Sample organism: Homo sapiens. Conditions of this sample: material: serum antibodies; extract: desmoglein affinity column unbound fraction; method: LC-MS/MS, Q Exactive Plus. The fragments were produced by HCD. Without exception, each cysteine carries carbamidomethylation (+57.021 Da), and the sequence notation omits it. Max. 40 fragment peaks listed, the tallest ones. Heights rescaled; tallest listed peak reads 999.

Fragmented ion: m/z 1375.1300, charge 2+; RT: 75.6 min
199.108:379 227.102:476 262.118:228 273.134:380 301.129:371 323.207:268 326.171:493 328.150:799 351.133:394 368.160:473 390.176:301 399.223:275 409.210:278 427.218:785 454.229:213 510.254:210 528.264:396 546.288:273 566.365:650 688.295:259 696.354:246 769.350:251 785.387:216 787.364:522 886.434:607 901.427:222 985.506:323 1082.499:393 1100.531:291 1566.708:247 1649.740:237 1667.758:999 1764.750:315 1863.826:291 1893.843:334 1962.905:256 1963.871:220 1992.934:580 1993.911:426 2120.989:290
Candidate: TPEVTCVVVDVSHEDPEVQFNWY
Probability: 0.99
Modifications: only the fixed ones
Chemical formula: C123H177N29O41S
Calculated monoisotopic mass: 2748.2377 Da
Cleavages seen: 14 of 22
From protein: Immunoglobulin heavy constant gamma 2 (IGHG2, P01859)
Neutral mass: 2748.245 Da
Stretches of unproven order: T1-P2, V11-D15, P16-E17, F20-N21, W22-Y23
Peak identities: 368.160 -> y2+, 1082.499 -> y8+, 1649.740 -> y13+, 1764.750 -> y14+, 1863.826 -> y15+, 1962.905 -> y16+, 199.108 -> b2+, 328.150 -> b3+, 427.218 -> b4+, 528.264 -> b5+, 688.295 -> b6+, 787.364 -> b7+, 886.434 -> b8+, 985.506 -> b9+, 1100.531 -> b10+, 1667.758 -> b15+, 1893.843 -> b17+, 1992.934 -> b18+, 2120.989 -> b19+, 409.210 -> b4-H2O+, 510.254 -> b5-H2O+, 769.350 -> b7-H2O+, 399.223 -> a4+, 227.102 -> int PE, 262.118 -> int FN, 273.134 -> int NW-CO, 301.129 -> int NW, 326.171 -> int PEV, 390.176 -> int QFN, 454.229 -> int PEVQ